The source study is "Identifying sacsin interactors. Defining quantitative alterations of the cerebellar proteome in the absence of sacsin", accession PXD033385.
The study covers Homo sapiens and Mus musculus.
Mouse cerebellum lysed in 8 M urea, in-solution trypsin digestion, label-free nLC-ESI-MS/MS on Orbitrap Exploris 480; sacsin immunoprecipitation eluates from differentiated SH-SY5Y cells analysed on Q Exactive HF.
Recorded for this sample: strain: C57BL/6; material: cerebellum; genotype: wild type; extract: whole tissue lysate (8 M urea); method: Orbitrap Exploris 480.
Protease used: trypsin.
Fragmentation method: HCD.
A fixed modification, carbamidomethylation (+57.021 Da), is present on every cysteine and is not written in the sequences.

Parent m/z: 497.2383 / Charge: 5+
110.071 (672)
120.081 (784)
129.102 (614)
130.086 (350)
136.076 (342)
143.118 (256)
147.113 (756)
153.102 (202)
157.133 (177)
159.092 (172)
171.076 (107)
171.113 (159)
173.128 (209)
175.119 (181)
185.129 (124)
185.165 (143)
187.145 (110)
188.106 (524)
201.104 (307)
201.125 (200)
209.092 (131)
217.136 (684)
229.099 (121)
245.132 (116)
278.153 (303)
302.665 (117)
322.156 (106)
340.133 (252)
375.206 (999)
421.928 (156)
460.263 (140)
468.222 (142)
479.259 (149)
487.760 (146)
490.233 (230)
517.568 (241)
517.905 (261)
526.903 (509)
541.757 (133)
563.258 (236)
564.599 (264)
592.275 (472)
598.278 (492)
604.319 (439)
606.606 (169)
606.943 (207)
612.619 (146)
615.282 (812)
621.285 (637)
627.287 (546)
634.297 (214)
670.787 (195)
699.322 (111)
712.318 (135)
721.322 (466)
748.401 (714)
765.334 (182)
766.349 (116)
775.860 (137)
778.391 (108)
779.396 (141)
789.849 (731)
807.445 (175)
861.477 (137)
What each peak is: 147.113 -> y1, 278.153 -> y2, 375.206 -> y3, 188.106 -> y3^2, 490.233 -> y4, 468.222 -> b8^2, 541.757 -> b9^2, 721.322 -> b12^2, 789.849 -> b13^2, 526.903 -> b13^3, 564.599 -> b14^3, 598.278 -> b15^3, 627.287 -> b16^3, 129.102 -> y1-H2O, 130.086 -> y1-NH3, 712.318 -> b12-H2O^2, 173.128 -> internal-SL-CO, 201.104 -> internal-PM-CO, 201.125 -> internal-SL, 229.099 -> internal-PM, 110.071 -> immonium H, 120.081 -> immonium F, 136.076 -> immonium Y
Candidates:
1. SYRGDREAFEETHLTSLDPMK: 0.99
Formula: C106H164N30O37S
Theoretical neutral mass: 2481.1594 Da
Precursor error: -1.7 ppm
Bonds covered: 11 of 20
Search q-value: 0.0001
Protein match: Pyridoxine-5'-phosphate oxidase (Pnpo, Q91XF0)
Precursor neutral mass: 2481.155 Da
Order not fixed by the main ion series: S1-A8, E10-T12